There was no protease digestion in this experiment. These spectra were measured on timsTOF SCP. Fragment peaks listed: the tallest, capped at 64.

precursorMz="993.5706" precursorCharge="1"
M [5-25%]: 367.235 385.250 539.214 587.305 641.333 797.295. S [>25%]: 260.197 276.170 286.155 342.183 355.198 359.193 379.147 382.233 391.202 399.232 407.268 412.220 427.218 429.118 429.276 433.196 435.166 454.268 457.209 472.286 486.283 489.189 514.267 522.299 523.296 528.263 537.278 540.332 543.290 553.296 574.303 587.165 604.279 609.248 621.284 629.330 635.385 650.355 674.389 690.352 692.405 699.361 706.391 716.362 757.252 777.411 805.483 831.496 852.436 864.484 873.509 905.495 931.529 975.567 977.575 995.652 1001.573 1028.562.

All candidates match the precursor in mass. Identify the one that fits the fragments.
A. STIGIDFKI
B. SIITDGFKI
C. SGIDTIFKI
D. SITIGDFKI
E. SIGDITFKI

Candidate A: STIGIDFKI.

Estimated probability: 0.99
Assignments: y2 at 260.197, y3 at 407.268, y4 at 522.299, y5 at 635.385, y6 at 692.405, y7 at 805.483, b4 at 359.193, b5 at 472.286, b6 at 587.305, y6-H2O at 674.389, b5-H2O at 454.268, b7-H2O at 716.362, precursor-H2O at 975.567, int. TIGI at 385.250, int. DFK at 391.202, int. IGID at 399.232